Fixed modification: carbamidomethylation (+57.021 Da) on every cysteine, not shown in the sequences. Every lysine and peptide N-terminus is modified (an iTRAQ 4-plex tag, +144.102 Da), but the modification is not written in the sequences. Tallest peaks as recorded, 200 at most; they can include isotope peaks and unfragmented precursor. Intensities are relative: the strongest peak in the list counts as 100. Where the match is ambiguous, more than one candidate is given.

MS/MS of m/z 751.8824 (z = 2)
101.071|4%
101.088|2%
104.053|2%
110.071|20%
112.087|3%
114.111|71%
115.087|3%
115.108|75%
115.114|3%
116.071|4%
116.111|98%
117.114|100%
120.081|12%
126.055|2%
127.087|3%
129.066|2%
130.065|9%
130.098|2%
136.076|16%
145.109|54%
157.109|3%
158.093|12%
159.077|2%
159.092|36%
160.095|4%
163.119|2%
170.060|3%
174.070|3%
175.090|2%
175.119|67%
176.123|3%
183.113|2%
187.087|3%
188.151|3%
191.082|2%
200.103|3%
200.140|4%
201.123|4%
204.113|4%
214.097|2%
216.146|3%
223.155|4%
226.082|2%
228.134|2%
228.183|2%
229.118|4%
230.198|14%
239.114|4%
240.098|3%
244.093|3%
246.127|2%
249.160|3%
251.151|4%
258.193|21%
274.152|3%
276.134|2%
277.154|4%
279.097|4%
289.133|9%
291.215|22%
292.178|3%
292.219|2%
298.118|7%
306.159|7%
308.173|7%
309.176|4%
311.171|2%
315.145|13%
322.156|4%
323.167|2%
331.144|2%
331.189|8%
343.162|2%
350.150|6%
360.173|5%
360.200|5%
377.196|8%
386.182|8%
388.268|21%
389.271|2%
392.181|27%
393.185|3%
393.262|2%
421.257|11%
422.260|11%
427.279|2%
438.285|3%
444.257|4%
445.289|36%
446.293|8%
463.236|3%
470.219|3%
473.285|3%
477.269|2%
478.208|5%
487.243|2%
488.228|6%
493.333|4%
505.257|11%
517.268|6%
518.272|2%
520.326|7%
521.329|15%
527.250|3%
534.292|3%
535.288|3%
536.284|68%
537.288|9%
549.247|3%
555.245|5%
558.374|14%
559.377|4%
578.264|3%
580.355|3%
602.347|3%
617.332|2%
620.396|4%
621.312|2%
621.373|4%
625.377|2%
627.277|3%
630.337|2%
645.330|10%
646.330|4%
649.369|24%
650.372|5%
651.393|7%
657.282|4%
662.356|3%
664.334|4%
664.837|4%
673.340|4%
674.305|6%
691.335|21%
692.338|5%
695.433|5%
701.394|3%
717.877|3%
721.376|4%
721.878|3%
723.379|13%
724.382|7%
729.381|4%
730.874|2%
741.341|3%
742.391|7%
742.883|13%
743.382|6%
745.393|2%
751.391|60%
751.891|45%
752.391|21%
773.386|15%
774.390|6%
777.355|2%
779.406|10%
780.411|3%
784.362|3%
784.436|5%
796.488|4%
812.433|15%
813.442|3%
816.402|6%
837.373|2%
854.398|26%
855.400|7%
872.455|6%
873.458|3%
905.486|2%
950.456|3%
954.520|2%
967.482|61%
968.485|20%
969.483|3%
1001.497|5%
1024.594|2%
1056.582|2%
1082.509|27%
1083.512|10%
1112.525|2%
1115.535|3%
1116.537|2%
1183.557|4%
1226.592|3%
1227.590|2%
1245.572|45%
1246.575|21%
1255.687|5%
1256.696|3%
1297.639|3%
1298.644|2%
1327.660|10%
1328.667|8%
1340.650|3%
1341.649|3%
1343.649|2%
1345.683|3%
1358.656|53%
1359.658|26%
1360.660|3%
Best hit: LYDLYWQAMR
Reliability: almost certain
Close rivals: none in contention
Modified residues: only the fixed ones; Theoretical neutral mass: 1501.7510 Da; Precursor error: -0.5 ppm; Share of listed intensity explained: 59%; Backbone bonds with an ion: 9 of 9; Protein: Myb-binding protein 1A (Mybbp1a, Q7TPV4); Species: Mus musculus; Observed mass: 1501.750 Da; Residues whose order the peaks leave open: none
Peak annotations: Imm-Q at 101.071, Imm-M at 104.053, Imm-R-17 at 112.087, tag reporter at 114.111, tag reporter at 115.108, tag reporter at 115.114, tag reporter at 116.111, tag reporter at 117.114, Imm-Y at 136.076, whole tag at 145.109, y1-18 at 157.109, y1-17 at 158.093, Imm-W at 159.092, Imm-W+i at 160.095, y1 at 175.119, y1+i at 176.123, internal-QA at 200.103, internal-DL-28 at 201.123, internal-DL at 229.118, a1 at 230.198, internal-LY-28 at 249.160, b1 at 258.193, internal-LY at 277.154, internal-YD at 279.097, y2-17 at 289.133, y2 at 306.159, internal-WQ at 315.145, internal-YW-28 at 322.156, internal-QAM at 331.144, internal-YW at 350.150, y3-17 at 360.173, y3 at 377.196, internal-WQA at 386.182, internal-YDL at 392.181, internal-YDL+i at 393.185, a2 at 393.262, b2 at 421.257, internal-LYW at 463.236, internal-YWQ at 478.208, y4-18 at 487.243, y4-17 at 488.228, y4 at 505.257, b3 at 536.284, b3+i at 537.288, internal-YWQA at 549.247, internal-YDLY at 555.245, internal-DLYW at 578.264, a4 at 621.373, b4 at 649.369, b4+i at 650.372, y5-17 at 674.305, y5 at 691.335, y5+i at 692.338, parent-18^2 at 742.883, parent-18^2+i at 743.382, a5 at 784.436, b5 at 812.433, b5+i at 813.442, y6-17 at 837.373, y6 at 854.398, y6+i at 855.400, y7-17 at 950.456, y7 at 967.482, y7+i at 968.485, y7+2i at 969.483, y8 at 1082.509, y8+i at 1083.512, y9 at 1245.572, y9+i at 1246.575

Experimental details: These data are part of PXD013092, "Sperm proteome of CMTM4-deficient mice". The origin of the sample is Mus musculus. Recorded for this sample: material: sperm; itraq mix: Cmtm4 knockout and wild type. Proteolytic enzyme: trypsin. Instrument used: Q Exactive.